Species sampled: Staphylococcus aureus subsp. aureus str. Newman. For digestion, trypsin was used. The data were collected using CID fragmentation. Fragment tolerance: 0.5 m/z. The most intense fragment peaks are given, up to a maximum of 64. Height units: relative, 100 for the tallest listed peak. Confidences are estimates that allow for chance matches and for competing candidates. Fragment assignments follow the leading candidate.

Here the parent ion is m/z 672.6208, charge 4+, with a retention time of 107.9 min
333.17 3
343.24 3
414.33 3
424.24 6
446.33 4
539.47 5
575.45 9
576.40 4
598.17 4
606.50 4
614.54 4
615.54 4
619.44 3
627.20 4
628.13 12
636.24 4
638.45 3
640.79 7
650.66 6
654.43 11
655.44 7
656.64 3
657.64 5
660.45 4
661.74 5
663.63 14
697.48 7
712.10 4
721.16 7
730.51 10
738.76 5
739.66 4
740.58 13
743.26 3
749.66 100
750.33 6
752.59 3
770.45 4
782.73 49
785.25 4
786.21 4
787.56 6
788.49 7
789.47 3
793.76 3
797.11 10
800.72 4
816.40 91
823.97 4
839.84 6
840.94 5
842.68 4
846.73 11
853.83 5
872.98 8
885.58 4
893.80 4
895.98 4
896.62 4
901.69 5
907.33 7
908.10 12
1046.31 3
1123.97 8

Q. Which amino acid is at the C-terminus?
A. That is lysine (K).

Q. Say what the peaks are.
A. y(6) (770.45) | y(12)^2 (740.58) | y(13)^2 (797.11) | y(14)^2 (846.73) | y(15)^2 (895.98) | y(19)^3 (730.51) | y(20)^3 (749.66) | y(21)^3 (782.73) | y(22)^3 (816.40) | b(4) (343.24) | b(5)-H2O (424.24)

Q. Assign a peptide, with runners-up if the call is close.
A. AGITVGVADIVVLPDKQQILDEHEK - high

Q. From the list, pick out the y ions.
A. y6, y12, y13, y14, y15, y19, y20, y21 and y22.